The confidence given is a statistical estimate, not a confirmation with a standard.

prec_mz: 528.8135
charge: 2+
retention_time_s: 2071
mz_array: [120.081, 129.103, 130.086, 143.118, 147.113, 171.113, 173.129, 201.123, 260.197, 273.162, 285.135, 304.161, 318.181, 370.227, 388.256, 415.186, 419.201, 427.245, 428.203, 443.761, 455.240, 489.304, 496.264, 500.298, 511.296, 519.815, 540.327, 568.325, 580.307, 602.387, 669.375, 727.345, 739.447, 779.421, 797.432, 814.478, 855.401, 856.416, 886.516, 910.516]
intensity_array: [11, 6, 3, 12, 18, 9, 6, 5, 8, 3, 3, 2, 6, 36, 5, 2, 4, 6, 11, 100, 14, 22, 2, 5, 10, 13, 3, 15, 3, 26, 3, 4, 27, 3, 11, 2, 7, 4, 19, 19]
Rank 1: GIFHLTQIK [0.99]
Observed mass: 1055.612 Da; Order not shown by the fragments: G1-I2
Fragment matches: 120.08 is immonium F, 129.10 is y1-H2O, 130.09 is y1-NH3, 143.12 is a2, 147.11 is y1, 171.11 is b2, 260.20 is y2, 285.14 is FH internal, 318.18 is b3, 370.23 is y6^2+, 388.26 is y3, 427.25 is a4, 443.76 is y7^2+, 455.24 is b4, 489.30 is y4, 540.33 is a5, 568.33 is b5, 602.39 is y5, 669.38 is b6, 739.45 is y6, 779.42 is b7-H2O, 797.43 is b7, 886.52 is y7, 910.52 is b8

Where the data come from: The sample: run type: standard. The spectra were recorded with HCD fragmentation. The peptides are synthetic standards.